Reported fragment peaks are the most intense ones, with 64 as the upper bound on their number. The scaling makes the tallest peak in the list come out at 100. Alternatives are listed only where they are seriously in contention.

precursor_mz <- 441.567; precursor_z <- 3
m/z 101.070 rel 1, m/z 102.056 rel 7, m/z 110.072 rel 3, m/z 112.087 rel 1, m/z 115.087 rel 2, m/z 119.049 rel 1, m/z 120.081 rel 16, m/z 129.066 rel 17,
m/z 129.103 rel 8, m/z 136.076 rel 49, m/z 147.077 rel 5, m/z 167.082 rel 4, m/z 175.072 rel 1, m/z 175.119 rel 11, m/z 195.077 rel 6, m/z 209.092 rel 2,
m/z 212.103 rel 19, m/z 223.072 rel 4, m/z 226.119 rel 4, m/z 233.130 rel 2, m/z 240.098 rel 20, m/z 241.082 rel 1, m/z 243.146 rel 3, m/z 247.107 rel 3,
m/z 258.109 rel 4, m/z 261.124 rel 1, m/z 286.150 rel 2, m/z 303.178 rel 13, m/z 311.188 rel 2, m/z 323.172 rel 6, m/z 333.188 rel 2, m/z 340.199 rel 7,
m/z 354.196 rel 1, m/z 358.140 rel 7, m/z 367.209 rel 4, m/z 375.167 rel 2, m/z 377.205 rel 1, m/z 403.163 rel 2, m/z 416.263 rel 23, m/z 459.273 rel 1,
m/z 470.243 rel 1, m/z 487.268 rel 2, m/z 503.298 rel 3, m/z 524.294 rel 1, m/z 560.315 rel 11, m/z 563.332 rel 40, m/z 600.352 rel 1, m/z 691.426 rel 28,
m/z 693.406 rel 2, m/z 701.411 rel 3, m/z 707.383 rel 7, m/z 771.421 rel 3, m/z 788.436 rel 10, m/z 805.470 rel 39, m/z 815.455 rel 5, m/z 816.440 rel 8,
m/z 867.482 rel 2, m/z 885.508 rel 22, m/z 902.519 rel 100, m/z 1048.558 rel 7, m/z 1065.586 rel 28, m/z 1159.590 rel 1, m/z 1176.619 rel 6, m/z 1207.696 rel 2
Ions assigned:
902.519 y7
136.076 Y immonium
563.332 y4
805.470 y6
1065.586 y8
691.426 y5
416.263 y3
240.098 b2-18
212.103 internal PN
120.081 F immonium
303.178 y2
175.119 y1
788.436 y6-17
340.199 internal PNK
1048.558 y8-17
102.056 a1
1176.619 y9-17
258.109 b2
243.146 internal NK
503.298 internal NKFI
286.150 y2-17
233.130 internal YP-28
487.268 internal PNKF
375.167 internal YPN
403.163 b3-18
101.070 Q immonium
261.124 internal YP
600.352 internal PNKFI
112.087 R-17 immonium
241.082 b2-17
ID: EQYPNKFIQR
Match confidence: 99%
Elemental formula: C60H91N17O17 | Theoretical neutral mass: 1321.6779 Da | Intensity explained: 75% | Backbone bonds with an ion: 8 of 9 | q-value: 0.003 | Source protein: Cytosolic purine 5'-nucleotidase (NT5C2, P49902) | Species: Homo sapiens | Stretches of unproven order: E1-Q2

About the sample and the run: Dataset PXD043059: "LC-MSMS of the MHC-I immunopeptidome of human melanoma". Organism: Homo sapiens. Conditions of this sample: extract: MHC class I immunoprecipitated peptides. The experiment did not involve protease digestion of the sample. Mass spectrometer used: orbitrap.